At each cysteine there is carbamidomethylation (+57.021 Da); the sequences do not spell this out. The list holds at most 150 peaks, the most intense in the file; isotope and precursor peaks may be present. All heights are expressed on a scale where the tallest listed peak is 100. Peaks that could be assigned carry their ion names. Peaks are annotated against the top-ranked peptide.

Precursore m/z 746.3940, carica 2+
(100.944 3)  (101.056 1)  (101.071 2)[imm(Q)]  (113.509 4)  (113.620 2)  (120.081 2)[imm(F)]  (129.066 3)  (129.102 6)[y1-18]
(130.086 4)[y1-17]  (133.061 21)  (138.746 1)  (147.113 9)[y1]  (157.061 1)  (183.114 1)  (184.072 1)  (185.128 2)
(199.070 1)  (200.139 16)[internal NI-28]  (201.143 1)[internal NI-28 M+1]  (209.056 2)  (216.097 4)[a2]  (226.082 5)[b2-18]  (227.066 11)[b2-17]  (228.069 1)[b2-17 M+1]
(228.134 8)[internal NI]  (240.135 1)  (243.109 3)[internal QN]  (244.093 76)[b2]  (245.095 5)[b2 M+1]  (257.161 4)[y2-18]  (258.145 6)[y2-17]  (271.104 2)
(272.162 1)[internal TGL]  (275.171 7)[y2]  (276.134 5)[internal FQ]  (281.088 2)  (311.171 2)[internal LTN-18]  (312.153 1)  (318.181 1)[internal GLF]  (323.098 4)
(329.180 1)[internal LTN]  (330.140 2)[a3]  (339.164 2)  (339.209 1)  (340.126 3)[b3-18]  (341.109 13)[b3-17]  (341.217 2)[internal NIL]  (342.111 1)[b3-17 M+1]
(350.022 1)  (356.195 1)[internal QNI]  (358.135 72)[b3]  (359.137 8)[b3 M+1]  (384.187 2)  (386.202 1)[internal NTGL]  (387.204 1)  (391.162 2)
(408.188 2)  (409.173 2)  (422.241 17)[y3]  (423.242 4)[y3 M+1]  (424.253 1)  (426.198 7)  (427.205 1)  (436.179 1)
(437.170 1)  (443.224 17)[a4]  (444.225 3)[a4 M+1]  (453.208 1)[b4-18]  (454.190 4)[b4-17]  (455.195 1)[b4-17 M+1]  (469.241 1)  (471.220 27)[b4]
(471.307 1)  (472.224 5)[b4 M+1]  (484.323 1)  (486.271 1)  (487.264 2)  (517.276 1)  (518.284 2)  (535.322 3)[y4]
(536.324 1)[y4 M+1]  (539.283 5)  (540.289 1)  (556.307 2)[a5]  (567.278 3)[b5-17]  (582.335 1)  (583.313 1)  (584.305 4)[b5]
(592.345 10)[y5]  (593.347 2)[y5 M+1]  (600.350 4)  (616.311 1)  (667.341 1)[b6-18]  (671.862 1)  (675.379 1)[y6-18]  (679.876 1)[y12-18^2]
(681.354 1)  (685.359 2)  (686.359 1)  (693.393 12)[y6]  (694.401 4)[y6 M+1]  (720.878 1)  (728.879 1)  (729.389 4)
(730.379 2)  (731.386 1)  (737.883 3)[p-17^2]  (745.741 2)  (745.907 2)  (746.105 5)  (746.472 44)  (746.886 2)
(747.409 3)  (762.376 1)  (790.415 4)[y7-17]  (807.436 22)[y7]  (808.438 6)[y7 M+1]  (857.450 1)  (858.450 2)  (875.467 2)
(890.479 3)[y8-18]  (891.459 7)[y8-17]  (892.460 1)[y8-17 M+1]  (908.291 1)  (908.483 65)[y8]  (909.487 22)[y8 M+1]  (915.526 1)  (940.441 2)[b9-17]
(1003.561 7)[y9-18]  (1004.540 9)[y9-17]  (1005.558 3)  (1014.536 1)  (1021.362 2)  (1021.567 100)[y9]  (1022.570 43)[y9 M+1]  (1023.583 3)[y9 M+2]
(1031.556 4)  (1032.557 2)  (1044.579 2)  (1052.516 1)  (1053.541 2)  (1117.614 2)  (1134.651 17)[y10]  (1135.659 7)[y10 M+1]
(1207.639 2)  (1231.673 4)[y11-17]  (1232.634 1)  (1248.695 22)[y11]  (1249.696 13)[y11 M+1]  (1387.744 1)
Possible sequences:
1. DQNILTNTGLFQK - 0.99
Chemical formula: C65H106N18O22
Calculated mass: 1490.7729 Da
Explained intensity: 79%
Precursor neutral mass: 1490.773 Da
Order not shown by the fragments: D1-Q2

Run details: Peptides were produced with trypsin as the protease. The instrument was Orbitrap Exploris 480, and the fragmentation method was HCD.